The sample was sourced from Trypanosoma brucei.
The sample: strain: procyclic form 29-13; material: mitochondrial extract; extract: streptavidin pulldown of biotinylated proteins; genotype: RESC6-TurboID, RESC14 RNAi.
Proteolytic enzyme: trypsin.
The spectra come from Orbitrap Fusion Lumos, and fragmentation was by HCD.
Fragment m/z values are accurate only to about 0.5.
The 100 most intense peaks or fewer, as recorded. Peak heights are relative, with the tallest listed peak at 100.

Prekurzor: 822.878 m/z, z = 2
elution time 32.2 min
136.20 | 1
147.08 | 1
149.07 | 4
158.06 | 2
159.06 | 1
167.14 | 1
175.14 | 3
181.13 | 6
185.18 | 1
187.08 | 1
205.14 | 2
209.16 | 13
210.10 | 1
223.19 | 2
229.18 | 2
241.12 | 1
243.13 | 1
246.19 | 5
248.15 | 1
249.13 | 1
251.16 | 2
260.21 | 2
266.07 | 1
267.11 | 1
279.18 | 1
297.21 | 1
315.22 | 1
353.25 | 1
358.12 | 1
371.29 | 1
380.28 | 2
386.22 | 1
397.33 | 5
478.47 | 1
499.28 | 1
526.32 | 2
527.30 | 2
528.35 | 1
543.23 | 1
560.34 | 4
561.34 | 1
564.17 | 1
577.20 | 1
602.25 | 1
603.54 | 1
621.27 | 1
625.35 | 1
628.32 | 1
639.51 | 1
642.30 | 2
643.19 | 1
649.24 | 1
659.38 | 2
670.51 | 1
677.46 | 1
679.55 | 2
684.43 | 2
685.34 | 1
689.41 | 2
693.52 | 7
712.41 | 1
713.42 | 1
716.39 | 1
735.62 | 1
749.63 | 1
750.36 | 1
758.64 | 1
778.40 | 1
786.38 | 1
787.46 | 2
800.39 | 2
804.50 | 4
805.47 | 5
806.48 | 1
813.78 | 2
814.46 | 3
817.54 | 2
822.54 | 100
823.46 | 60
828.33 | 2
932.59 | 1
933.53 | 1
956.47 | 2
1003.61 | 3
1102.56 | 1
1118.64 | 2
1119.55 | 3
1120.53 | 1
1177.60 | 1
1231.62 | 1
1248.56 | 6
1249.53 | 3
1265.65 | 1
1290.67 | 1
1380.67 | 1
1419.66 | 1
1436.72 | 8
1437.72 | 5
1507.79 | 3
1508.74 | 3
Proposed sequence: HAGNFDADQYEHLK
Conf.: almost certain, 99%
Intensity explained: 28%
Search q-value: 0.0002
Protein match: AMP-dependent synthetase/ligase domain-containing protein (Tb06.4M18.120, Q584V5)
Residues whose order the peaks leave open: none
Assigned peaks: 209.16 = b2 | 1436.72 = y12 | 693.52 = b12 2+ | 1248.56 = b11 | 181.13 = a2 | 1437.72 = y12 isotope | 397.33 = y3 | 1249.53 = b11 isotope | 1507.79 = y13 | 1003.61 = y8 | 1508.74 = y13 isotope | 1119.55 = b10 | 642.30 = b6 | 828.33 = b8 | 1118.64 = y9 | 380.28 = b4 | 526.32 = y4 | 817.54 = y6 | 956.47 = b9 | 260.21 = y2 | 689.41 = y5 | 527.30 = b5 | 248.15 = b3-H2O | 643.19 = b6 isotope | 1120.53 = b10 isotope | 1265.65 = y10 | 713.42 = b7 | 136.20 = immonium Y | 147.08 = y1 | 932.59 = y7 | 1231.62 = b11-NH3 | 266.07 = b3 | 625.35 = b6-NH3 | 1419.66 = y12-NH3 | 499.28 = a5 | 1102.56 = b10-NH3